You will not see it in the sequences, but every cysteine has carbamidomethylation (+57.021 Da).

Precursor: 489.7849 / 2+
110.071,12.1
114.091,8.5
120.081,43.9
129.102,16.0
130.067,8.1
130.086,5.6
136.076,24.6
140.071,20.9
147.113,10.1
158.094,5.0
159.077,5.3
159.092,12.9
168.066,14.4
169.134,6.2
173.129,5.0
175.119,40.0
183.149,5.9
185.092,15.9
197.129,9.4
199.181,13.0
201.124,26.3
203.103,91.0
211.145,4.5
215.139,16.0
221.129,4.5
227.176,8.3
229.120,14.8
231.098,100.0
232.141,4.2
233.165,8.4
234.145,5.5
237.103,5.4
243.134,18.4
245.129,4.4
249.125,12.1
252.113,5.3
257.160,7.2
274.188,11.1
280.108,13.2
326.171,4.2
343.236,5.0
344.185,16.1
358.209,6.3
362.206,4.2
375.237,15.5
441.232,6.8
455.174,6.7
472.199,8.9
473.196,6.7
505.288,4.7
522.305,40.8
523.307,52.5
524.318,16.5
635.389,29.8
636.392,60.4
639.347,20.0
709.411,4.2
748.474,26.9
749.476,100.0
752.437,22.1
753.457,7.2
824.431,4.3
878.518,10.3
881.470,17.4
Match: TELLFTVR 99%
Modifications: none | Molecular formula: C45H75N11O13 | Monoisotopic mass: 977.5546 Da | Error: +0.7 ppm | Cleavages seen: 6 of 7 | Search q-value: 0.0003 | Stretches of unproven order: T1-E2
Annotation: {"Imm-F": 120.081, "y(1)-NH3": 158.094, "y(1)": 175.119, "a(2)": 203.103, "b(2)": 231.098, "y(2)-NH3": 257.160, "y(2)": 274.188, "b(3)-H2O": 326.171, "b(3)": 344.185, "y(3)-NH3": 358.209, "internal LFT": 362.206, "y(3)": 375.237, "y(4)": 522.305, "y(5)": 635.389, "y(6)": 748.474}

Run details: The material is from Bombyx mori. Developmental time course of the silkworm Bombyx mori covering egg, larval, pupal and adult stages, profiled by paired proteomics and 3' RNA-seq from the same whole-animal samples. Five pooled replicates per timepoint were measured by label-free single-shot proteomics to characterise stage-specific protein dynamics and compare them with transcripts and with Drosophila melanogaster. Recorded for this sample: material: whole animal; time: egg, freshly laid (white); stage: egg. The protease used was trypsin. Run on Orbitrap Exploris 480, fragmented with HCD.